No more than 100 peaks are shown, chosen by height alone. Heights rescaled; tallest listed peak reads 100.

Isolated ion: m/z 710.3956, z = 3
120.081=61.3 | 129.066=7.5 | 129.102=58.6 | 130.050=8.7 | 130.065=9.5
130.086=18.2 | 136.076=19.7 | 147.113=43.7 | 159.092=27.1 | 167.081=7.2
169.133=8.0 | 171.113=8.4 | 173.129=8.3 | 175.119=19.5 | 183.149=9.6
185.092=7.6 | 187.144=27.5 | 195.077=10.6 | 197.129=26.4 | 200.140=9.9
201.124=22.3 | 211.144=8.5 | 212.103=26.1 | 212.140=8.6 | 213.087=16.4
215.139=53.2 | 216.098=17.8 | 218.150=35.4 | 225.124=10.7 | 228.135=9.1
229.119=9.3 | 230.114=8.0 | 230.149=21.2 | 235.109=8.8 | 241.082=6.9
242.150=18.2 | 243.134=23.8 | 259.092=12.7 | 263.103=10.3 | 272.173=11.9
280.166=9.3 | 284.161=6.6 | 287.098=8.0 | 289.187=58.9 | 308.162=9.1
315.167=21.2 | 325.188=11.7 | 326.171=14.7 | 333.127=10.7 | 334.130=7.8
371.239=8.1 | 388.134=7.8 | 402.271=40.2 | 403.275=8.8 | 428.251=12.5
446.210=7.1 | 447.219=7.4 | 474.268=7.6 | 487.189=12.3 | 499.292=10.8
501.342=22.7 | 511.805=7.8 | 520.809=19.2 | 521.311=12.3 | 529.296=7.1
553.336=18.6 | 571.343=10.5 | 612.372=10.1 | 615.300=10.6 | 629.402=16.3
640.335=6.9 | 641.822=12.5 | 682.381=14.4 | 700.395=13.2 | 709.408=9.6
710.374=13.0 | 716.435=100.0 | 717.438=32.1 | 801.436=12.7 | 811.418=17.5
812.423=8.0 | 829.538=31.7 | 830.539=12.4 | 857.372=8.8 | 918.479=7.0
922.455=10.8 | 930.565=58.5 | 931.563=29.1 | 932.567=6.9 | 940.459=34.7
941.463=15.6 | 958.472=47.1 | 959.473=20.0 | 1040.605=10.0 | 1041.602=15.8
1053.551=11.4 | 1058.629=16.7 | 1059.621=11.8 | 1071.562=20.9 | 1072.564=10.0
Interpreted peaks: 129.102 y_1-H2O; 130.086 y_1-NH3; 147.113 y_1; 200.140 y_2-H2O; 201.124 y_2-NH3; 212.103 internal QT-H2O; 212.140 internal TK-H2O; 215.139 a_2; 216.098 internal SQ; 218.150 y_2; 225.124 b_2-H2O; 228.135 internal QV; 229.119 internal VE; 230.114 internal QT; 230.149 internal TK; 241.082 internal EE-H2O; 242.150 internal IQ; 243.134 b_2; 259.092 internal EE; 289.187 y_3; 315.167 internal SQV; 326.171 b_3-H2O; 388.134 internal EEE; 402.271 y_4; 403.275 y_4 13C; 428.251 internal LSQV; 501.342 y_5; 520.809 y_10-H2O²⁺; 521.311 y_10-H2O²⁺ 13C; 553.336 b_5-H2O; 571.343 b_5; 612.372 y_6-NH3; 629.402 y_6; 641.822 b_11-H2O²⁺; 682.381 b_6-H2O; 700.395 b_6; 716.435 y_7; 717.438 y_7 13C; 811.418 b_7-H2O; 812.423 b_7-H2O 13C; 930.565 y_9; 931.563 y_9 13C; 932.567 y_9 13C2; 940.459 b_8-H2O; 941.463 b_8-H2O 13C; 958.472 b_8; 959.473 b_8 13C; 1040.605 y_10-H2O; 1041.602 y_10-NH3; 1053.551 b_9-H2O; 1058.629 y_10; 1071.562 b_9; 1072.564 b_9 13C
Leading candidate: ELTKVEEEIQTLSQVLAAK
Conf.: firm
Mods: none
Calculated mass: 2128.1627 Da
Explained intensity: 67%
Bond coverage: 13 of 18
Taxon: Mus musculus
Stretches of unproven order: E1-L2, T3-V5, T11-L12

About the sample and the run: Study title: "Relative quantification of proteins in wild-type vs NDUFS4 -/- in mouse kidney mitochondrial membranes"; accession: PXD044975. Species of origin: Mus musculus. Experimental condition: material: kidney mitochondrial membranes; genotype: wild type; health: healthy; time: age 4-5 weeks. Digest: trypsin. Instrument: Q Exactive HF (fragmentation by HCD).